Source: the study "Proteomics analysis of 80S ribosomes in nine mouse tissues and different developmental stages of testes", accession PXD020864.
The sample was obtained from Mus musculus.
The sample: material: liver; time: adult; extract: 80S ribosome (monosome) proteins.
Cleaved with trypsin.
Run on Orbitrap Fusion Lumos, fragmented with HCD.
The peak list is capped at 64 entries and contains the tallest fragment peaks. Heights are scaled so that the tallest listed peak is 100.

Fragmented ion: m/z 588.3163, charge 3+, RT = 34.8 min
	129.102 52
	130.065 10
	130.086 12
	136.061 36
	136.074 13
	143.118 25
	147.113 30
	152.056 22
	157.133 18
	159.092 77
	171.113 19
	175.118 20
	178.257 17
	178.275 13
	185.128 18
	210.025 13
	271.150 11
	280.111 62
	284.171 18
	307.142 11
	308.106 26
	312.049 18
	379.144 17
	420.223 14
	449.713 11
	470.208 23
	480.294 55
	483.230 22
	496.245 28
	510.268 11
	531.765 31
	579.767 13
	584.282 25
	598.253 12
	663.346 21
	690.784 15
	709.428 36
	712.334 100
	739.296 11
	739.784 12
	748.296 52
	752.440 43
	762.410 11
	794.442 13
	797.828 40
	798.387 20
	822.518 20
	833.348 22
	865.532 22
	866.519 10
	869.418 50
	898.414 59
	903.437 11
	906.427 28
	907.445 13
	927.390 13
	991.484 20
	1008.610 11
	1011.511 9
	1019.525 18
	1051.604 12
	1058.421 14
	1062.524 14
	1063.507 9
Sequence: RNPDTQWITK[Carbamyl]PVHK
Confidence: fairly confident, 85%
Alternatives: none of these (doubtful, 15%)
Chemical formula: C78H123N25O22; Monoisotopic mass: 1761.9275 Da; Precursor mass error: -0.2 ppm; Source protein: Large ribosomal subunit protein eL15 (Rpl15, Q9CZM2); Position in protein: 144-157; Measured neutral mass: 1761.927 Da; Order taken from the database: R1-N2, P3-D4, T9-K10, P11-V12
Fragment ions:
  129.102 y1-H2O
  130.086 y1-NH3
  147.113 y1
  159.092 imm. W
  271.150 b2
  284.171 y2
  449.713 b7++
  480.294 y4
  483.230 b4
  584.282 b5
  712.334 b6
  752.440 y6
  865.532 y7
  898.414 b7
  1011.511 b8
  1051.604 y8